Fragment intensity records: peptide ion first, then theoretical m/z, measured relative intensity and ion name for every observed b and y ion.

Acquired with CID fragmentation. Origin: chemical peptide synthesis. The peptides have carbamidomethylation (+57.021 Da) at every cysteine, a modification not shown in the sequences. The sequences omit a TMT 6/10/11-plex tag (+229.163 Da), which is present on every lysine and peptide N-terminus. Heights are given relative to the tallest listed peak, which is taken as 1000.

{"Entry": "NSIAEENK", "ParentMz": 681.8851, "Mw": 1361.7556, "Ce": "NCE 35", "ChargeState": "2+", "peaks": [[344.213, 140, "b1"], [376.276, 390, "y1"], [410.224, 40, "y5²⁺"], [431.245, 510, "b2"], [466.766, 10, "y6²⁺"], [490.319, 450, "y2"], [510.282, 20, "y7²⁺"], [544.329, 620, "b3"], [615.366, 440, "b4"], [619.361, 510, "y3"], [744.409, 420, "b5"], [748.404, 340, "y4"], [819.441, 1000, "y5"], [873.452, 420, "b6"], [932.525, 320, "y6"], [987.494, 160, "b7"], [1019.557, 290, "y7"]]}

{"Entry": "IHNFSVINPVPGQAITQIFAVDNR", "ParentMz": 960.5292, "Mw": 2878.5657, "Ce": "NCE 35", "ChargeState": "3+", "peaks": [[289.162, 70, "y2"], [297.682, 40, "b3²⁺"], [343.254, 40, "b1"], [371.216, 70, "b4²⁺"], [404.189, 210, "y3"], [414.732, 100, "b5²⁺"], [464.266, 160, "b6²⁺"], [480.313, 50, "b2"], [503.257, 90, "y4"], [520.808, 150, "b7²⁺"], [532.280, 10, "y9²⁺"], [574.294, 210, "y5"], [577.830, 560, "b8²⁺"], [588.822, 20, "y10²⁺"], [594.356, 30, "b3"], [626.356, 710, "b9²⁺"], [675.890, 810, "b10²⁺"], [688.370, 20, "y12²⁺"], [716.881, 20, "y13²⁺"], [721.363, 360, "y6"], [724.417, 40, "b11²⁺"], [741.424, 70, "b4"], [765.407, 870, "y14²⁺"], [814.941, 30, "y15²⁺"], [816.957, 80, "b13²⁺"], [828.457, 100, "b5"], [834.447, 120, "y7"], [852.475, 230, "b14²⁺"], [863.468, 350, "y16²⁺"], [909.017, 260, "b15²⁺"], [920.489, 220, "y17²⁺"], [927.525, 310, "b6"], [1023.570, 140, "b17²⁺"], [1026.565, 20, "y19²⁺"], [1040.609, 290, "b7"], [1063.553, 300, "y9"], [1070.081, 20, "y20²⁺"], [1080.112, 310, "b18²⁺"], [1143.616, 40, "y21²⁺"], [1153.647, 420, "b19²⁺"], [1154.652, 420, "b8"], [1176.637, 140, "y10"], [1189.165, 280, "b20²⁺"], [1238.699, 1000, "b21²⁺"], [1247.674, 100, "y11"], [1251.705, 30, "b9"], [1269.167, 20, "y23²⁺"], [1296.213, 80, "b22²⁺"], [1350.773, 680, "b10"], [1353.234, 80, "b23²⁺"], [1375.733, 30, "y12"], [1432.754, 40, "y13"], [1447.826, 10, "b11"], [1529.807, 1000, "y14"], [1628.875, 20, "y15"], [1725.928, 60, "y16"], [1839.971, 30, "y17"]]}

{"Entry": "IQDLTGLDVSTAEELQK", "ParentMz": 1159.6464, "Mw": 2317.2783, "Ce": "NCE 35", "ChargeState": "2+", "peaks": [[343.254, 50, "b1"], [376.276, 140, "y1"], [471.313, 110, "b2"], [504.334, 120, "y2"], [586.340, 830, "b3"], [617.418, 140, "y3"], [699.424, 230, "b4"], [746.461, 180, "y4"], [800.472, 260, "b5"], [857.493, 220, "b6"], [875.504, 150, "y5"], [924.494, 10, "y15²⁺"], [946.541, 170, "y6"], [970.577, 300, "b7"], [988.523, 40, "y16²⁺"], [1047.588, 140, "y7"], [1085.604, 1000, "b8"], [1134.620, 370, "y8"], [1184.672, 240, "b9"], [1233.689, 780, "y9"], [1271.704, 100, "b10"], [1348.716, 410, "y10"], [1372.752, 60, "b11"], [1443.789, 70, "b12"], [1461.800, 110, "y11"], [1518.821, 430, "y12"], [1572.832, 150, "b13"], [1619.869, 300, "y13"], [1701.874, 140, "b14"], [1732.953, 520, "y14"], [1814.958, 90, "b15"], [1847.980, 80, "y15"], [1943.017, 100, "b16"], [1976.039, 60, "y16"]]}

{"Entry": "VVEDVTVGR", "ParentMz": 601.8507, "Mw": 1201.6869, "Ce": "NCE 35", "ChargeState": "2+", "peaks": [[175.119, 20, "y1"], [232.140, 10, "y2"], [329.239, 140, "b1"], [331.209, 20, "y3"], [428.307, 80, "b2"], [432.257, 30, "y4"], [531.325, 1000, "y5"], [557.350, 150, "b3"], [646.352, 120, "y6"], [672.377, 990, "b4"], [771.445, 100, "b5"], [775.394, 80, "y7"], [872.493, 130, "b6"], [874.463, 310, "y8"], [971.561, 50, "b7"], [1028.583, 100, "b8"]]}

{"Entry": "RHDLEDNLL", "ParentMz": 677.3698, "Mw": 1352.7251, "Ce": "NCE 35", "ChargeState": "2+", "peaks": [[359.229, 10, "y3"], [376.224, 30, "b4²⁺"], [386.271, 30, "b1"], [440.746, 140, "b5²⁺"], [498.259, 1000, "b6²⁺"], [523.330, 30, "b2"], [555.281, 450, "b7²⁺"], [603.298, 60, "y5"], [611.823, 360, "b8²⁺"], [638.357, 210, "b3"], [716.383, 30, "y6"], [751.441, 20, "b4"], [880.484, 20, "b5"], [968.468, 20, "y8"], [995.511, 40, "b6"], [1109.554, 30, "b7"]]}

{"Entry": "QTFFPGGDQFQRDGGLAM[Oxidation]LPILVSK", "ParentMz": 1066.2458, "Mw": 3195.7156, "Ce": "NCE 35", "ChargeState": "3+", "peaks": [[459.276, 111, "b2"], [463.308, 222, "y2"], [562.376, 222, "y3"], [606.345, 222, "b3"], [675.460, 333, "y4"], [753.413, 667, "b4"], [877.428, 1000, "b13²⁺"], [885.597, 889, "y6"], [990.992, 222, "b16²⁺"], [998.681, 222, "y7"], [1026.510, 333, "b17²⁺"], [1079.536, 667, "b8"], [1100.028, 333, "b18²⁺"], [1156.570, 667, "b19²⁺"], [1222.662, 444, "y21²⁺"], [1261.639, 222, "b21²⁺"], [1296.196, 222, "y22²⁺"], [1318.181, 111, "b22²⁺"], [1367.715, 222, "b23²⁺"], [1369.730, 222, "y23²⁺"], [1411.231, 222, "b24²⁺"], [1420.254, 222, "y24²⁺"], [1443.881, 556, "y12"]]}

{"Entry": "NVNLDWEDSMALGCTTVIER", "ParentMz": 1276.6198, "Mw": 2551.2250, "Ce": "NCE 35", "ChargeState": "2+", "peaks": [[417.246, 20, "y3"], [443.282, 70, "b2"], [516.314, 20, "y4"], [557.324, 120, "b3"], [560.295, 10, "y10²⁺"], [617.362, 20, "y5"], [669.331, 20, "y12²⁺"], [670.409, 130, "b4"], [718.409, 30, "y6"], [785.435, 800, "b5"], [878.440, 50, "y7"], [935.461, 290, "y8"], [971.515, 120, "b6"], [1048.546, 160, "y9"], [1100.557, 170, "b7"], [1119.583, 190, "y10"], [1215.584, 790, "b8"], [1250.623, 90, "y11"], [1302.616, 80, "b9"], [1337.655, 1000, "y12"], [1433.657, 80, "b10"], [1452.682, 190, "y13"], [1504.694, 160, "b11"], [1581.725, 110, "y14"], [1617.778, 190, "b12"], [1674.799, 40, "b13"], [1767.804, 790, "y15"], [1834.830, 30, "b14"], [1882.831, 140, "y16"], [1935.878, 20, "b15"], [1995.915, 60, "y17"]]}

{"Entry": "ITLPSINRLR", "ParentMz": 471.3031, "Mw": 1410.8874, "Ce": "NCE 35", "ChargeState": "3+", "peaks": [[175.119, 310, "y1"], [279.677, 50, "y4²⁺"], [288.203, 120, "y2"], [336.219, 80, "y5²⁺"], [343.254, 180, "b1"], [379.735, 20, "y6²⁺"], [428.262, 430, "y7²⁺"], [444.304, 590, "y3"], [484.804, 60, "y8²⁺"], [535.327, 450, "y9²⁺"], [557.386, 1000, "b3"], [558.347, 410, "y4"], [562.853, 650, "b8²⁺"], [619.395, 650, "b9²⁺"], [654.439, 200, "b4"], [671.431, 60, "y5"], [741.471, 540, "b5"], [758.463, 40, "y6"], [854.555, 30, "b6"], [855.516, 110, "y7"], [968.600, 30, "y8"], [1069.648, 10, "y9"]]}

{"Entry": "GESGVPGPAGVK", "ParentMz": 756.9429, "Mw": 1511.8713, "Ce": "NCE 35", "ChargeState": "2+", "peaks": [[287.192, 10, "b1"], [376.276, 140, "y1"], [416.234, 60, "b2"], [475.344, 40, "y2"], [503.266, 40, "b3"], [505.813, 20, "y9²⁺"], [532.366, 120, "y3"], [560.288, 290, "b4"], [603.403, 20, "y4"], [613.851, 10, "y11²⁺"], [659.356, 660, "b5"], [700.456, 120, "y5"], [813.430, 50, "b7"], [854.530, 1000, "y7"], [953.598, 30, "y8"], [981.520, 40, "b9"], [1010.620, 30, "y9"], [1038.542, 20, "b10"], [1097.652, 50, "y10"], [1137.610, 60, "b11"]]}